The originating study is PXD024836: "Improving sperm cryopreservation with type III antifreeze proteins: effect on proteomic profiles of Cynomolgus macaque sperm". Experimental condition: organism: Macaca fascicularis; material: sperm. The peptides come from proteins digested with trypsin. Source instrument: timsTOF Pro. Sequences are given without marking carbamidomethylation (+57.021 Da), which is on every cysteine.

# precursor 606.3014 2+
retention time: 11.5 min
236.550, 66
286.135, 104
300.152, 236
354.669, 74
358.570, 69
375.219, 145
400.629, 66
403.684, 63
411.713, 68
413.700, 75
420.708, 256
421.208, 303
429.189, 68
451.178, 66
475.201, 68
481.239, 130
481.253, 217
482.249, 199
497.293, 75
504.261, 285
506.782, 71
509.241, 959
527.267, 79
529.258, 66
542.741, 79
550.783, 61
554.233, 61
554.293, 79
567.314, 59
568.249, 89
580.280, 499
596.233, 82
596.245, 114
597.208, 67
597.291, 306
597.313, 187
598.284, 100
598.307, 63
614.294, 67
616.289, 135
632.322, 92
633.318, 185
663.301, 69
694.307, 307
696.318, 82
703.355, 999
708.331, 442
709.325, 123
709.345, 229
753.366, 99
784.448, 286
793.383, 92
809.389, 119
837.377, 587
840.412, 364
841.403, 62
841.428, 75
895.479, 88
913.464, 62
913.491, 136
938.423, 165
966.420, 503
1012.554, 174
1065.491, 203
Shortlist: {"(pyro)-EFLHAQEEVK": 0.85}
PTMs: cyclisation to pyroglutamate on the N-terminus
Chemical formula: C55H82N14O17
Monoisotopic mass: 1210.5982 Da
Observed mass: 1210.588 Da
Assignments: 703.355 = y6, 509.241 = b4, 837.377 = b7, 966.420 = b8, 580.280 = b5, 708.331 = b6, 840.412 = y7, 597.291 = p-H2O^2, 504.261 = y4, 420.708 = y7^2, 481.253 = a4, 1065.491 = b9, 938.423 = a8, 375.219 = y3, 809.389 = a7, 632.322 = y5, 354.669 = b6^2, 475.201 = b8-NH3^2, 550.783 = y9^2